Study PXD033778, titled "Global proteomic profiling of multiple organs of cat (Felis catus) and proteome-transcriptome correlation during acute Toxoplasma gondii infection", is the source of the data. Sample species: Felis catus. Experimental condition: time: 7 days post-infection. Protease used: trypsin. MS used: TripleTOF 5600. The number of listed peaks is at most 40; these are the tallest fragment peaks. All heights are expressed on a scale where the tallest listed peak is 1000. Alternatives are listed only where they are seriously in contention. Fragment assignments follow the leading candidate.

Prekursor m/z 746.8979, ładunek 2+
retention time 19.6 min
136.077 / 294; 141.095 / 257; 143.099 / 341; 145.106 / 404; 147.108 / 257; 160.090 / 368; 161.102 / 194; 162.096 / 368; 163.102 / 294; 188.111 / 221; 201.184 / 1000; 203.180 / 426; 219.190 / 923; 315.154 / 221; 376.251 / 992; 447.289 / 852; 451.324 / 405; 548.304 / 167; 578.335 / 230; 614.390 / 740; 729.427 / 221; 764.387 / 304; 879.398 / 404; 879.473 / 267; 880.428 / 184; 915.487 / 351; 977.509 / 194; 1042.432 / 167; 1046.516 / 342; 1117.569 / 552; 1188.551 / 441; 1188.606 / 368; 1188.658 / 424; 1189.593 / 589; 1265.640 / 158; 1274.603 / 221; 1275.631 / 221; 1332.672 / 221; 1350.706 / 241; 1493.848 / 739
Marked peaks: [(376.25, "b1"), (447.29, "b2"), (614.39, "y2"), (1117.57, "y7"), (451.32, "y1"), (915.49, "y5"), (1046.52, "y6"), (764.39, "b5"), (136.08, "imm. Y"), (578.34, "b3"), (729.43, "y3")]
First choice: [iTRAQ8plex]-AAMGEDYK[iTRAQ8plex] [0.99]
Theoretical neutral mass: 1491.7853 Da
Intensity explained: 34%
Backbone bonds with an ion: 6 of 7
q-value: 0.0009
From protein: Tryptophan--tRNA ligase, cytoplasmic (WARS1, A0ABI7XNA1)
Species: Felis catus
Neutral mass: 1491.781 Da
Stretches of unproven order: G4-E5